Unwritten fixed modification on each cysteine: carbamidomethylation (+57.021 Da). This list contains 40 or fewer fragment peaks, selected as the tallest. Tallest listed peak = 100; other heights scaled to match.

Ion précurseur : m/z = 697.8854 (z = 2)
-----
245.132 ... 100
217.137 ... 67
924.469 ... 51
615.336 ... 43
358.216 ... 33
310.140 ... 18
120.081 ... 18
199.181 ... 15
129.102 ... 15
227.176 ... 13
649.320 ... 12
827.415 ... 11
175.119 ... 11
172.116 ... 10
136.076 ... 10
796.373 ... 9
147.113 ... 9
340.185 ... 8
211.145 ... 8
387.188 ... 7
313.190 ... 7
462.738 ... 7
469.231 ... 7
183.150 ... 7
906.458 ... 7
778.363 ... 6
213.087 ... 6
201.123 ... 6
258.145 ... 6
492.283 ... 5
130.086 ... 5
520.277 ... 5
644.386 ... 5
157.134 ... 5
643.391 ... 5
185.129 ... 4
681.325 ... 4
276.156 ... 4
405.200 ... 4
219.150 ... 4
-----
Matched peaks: 147.113 [y1]; 276.156 [y2]; 405.200 [y3]; 615.336 [y5]; 827.415 [y7]; 924.469 [y8]; 462.738 [y8++]; 245.132 [b2]; 358.216 [b3]; 129.102 [y1-H2O]; 130.086 [y1-NH3]; 258.145 [y2-H2O]; 387.188 [y3-H2O]; 906.458 [y8-H2O]; 217.137 [a2]; 183.150 [internal-IP-CO]; 199.181 [internal-LL-CO]; 211.145 [internal-IP]; 213.087 [internal-PD]; 227.176 [internal-LL]; 310.140 [internal-PPD]; 340.185 [internal-PLE]; 469.231 [internal-PLEE]; 520.277 [internal-PPDPL]; 649.320 [internal-PPDPLE]
Match: MLLIPPDPLEEK
ID confidence: confident, 99%
Precursor mass error: +2.5 ppm
Explained intensity: 81%
Bond coverage: 8 of 11
From protein: Peptide chain release factor 1 (prfA, Q73JU6)
Position in protein: 97-108
Order not fixed by the main ion series: M1-L2, P6-D7, P8-L9

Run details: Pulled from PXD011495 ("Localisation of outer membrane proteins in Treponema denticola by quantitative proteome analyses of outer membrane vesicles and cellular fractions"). Sample source (organism): Treponema denticola ATCC 35405. Digested with trypsin. These are HCD spectra acquired on Q Exactive.